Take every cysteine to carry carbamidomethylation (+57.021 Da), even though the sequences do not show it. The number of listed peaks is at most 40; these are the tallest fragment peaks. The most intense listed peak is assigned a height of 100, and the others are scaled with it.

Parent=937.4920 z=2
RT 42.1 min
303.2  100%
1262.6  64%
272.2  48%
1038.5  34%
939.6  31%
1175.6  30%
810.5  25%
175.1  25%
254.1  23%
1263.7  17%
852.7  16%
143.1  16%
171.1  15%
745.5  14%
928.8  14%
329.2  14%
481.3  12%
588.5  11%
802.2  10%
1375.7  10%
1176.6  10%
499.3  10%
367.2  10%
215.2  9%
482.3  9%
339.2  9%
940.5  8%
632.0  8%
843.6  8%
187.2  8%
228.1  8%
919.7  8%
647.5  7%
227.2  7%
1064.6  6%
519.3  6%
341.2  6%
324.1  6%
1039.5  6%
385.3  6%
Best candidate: GITINISHVEYQTDKR
Estimated confidence: 99%
Other candidates: none close
Modified residues: none; Formula: C81H132N24O27; Bonds covered: 13 of 15; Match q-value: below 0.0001; From protein: Elongation factor Tu (tuf, A0QS98); Residues: 62-77; Residues whose order the peaks leave open: G1-I2, T13-D14
Assigned peaks: a2 143.1 | b2 171.1 | y1 175.1 | b3-H2O 254.1 | b3 272.2 | y2 303.2 | b4-H2O 367.2 | b4 385.3 | b5-H2O 481.3 | b5 499.3 | y4 519.3 | y9++ 588.5 | y10++ 632.0 | y5 647.5 | y12++ 745.5 | y13++ 802.2 | y6 810.5 | y14-H2O++ 843.6 | y14++ 852.7 | parent-H2O++ 928.8 | y7 939.6 | y7 M+1 940.5 | y8 1038.5 | y8 M+1 1039.5 | b10 1064.6 | y9 1175.6 | y9 M+1 1176.6 | y10 1262.6 | y10 M+1 1263.7 | y11 1375.7

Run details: Species: Mycolicibacterium smegmatis. Recorded for this sample: material: whole cells; medium: Middlebrook 7H9; time: mid-exponential phase (OD600 0.8); genotype: nagA deletion mutant. The proteins were cleaved with trypsin. The experiment used Orbitrap Fusion as its mass spectrometer. Fragment masses are of low resolution, good to about 0.5 m/z.